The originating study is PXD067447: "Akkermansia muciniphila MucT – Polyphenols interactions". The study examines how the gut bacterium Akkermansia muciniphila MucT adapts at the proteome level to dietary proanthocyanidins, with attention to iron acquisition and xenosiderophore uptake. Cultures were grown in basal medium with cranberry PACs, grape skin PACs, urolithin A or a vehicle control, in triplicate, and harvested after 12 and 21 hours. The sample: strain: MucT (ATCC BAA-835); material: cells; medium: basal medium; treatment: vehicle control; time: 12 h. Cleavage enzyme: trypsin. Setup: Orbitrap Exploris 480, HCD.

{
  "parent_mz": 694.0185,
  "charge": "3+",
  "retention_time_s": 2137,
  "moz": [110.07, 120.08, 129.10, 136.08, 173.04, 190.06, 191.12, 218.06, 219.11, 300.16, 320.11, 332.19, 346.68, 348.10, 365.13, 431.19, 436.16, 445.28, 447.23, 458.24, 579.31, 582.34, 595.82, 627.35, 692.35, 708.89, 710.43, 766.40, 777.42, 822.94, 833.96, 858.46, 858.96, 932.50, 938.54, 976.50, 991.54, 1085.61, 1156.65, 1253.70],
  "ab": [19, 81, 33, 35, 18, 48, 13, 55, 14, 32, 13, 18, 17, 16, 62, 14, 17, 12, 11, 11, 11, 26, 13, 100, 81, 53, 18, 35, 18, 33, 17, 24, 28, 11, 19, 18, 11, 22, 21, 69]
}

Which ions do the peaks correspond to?
332.19 y3 +GQK, 445.28 y4 +L, 582.34 y5 +H, 710.43 y6 +K, 938.54 y8 +DI, 1085.61 y9 +F, 1156.65 y10 +A, 1253.70 y11 +P, 627.35 y11^2, 708.89 y12^2 +Y, 766.40 y13^2 +D, 822.94 y14^2 +L, 858.46 y15^2 +A, 218.06 b2 +NC, 365.13 b3 +F, 436.16 b4 +A, 129.10 y1-18, 348.10 b3-17, 190.06 a2, 191.12 int FA-28, 219.11 int FA, 300.16 int ALD, 431.19 int PAFD, 110.07 imm H, 120.08 imm F, 136.08 imm Y, 858.96 y15^2 M+1

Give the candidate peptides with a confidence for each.
1) NCFALDYPAFDIKHLGQK	99%